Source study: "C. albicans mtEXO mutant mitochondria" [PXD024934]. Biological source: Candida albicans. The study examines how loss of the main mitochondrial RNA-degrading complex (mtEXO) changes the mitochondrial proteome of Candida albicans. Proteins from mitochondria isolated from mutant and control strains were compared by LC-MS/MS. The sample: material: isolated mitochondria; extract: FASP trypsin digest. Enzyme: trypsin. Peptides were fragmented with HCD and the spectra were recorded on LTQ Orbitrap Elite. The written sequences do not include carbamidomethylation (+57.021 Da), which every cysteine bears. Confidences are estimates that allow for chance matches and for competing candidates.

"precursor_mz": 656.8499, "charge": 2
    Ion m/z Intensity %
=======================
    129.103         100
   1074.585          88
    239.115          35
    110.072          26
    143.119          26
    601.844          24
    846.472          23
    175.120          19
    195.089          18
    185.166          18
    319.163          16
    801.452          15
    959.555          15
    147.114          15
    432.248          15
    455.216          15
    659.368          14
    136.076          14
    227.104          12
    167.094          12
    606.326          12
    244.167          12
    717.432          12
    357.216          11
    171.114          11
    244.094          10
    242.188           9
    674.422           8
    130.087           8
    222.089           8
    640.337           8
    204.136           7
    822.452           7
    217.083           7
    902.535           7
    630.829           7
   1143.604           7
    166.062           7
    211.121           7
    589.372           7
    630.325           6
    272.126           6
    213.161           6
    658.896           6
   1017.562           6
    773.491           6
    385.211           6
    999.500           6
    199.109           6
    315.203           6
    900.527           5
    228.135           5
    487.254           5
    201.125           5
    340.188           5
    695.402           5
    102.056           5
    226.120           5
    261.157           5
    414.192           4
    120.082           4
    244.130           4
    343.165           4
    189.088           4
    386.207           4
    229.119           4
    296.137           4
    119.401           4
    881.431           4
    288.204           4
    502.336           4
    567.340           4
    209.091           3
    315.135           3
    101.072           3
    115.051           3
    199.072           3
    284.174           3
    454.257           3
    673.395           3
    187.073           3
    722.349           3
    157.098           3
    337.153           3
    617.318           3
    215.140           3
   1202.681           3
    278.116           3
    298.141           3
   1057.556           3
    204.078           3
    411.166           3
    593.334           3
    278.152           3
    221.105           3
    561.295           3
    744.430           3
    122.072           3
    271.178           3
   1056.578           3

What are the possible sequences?
1. THGDEVATLTIR | 0.99

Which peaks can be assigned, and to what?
[(175.120, "y1 +R"), (288.204, "y2 +I"), (502.336, "y4 +LT"), (674.422, "y6 +AT"), (773.491, "y7 +V"), (902.535, "y8 +E"), (1017.562, "y9 +D"), (1074.585, "y10 +G"), (606.326, "y11++ +H"), (239.115, "b2 +TH"), (296.137, "b3 +G"), (411.166, "b4 +D"), (271.178, "y2-NH3"), (1056.578, "y10-H2O"), (1057.556, "y10-NH3"), (221.105, "b2-H2O"), (211.121, "a2"), (102.056, "immonium E"), (110.072, "immonium H")]
Further peaks fit a co-eluting peptide: AVGGEVGASSALAPK, charge 2, m/z 657.36; its peaks: y1 147.114, b2 171.114, b3 228.135, y2 244.167, y3 315.203, y7 673.395, y8 744.430, y9 801.452, y13 1143.604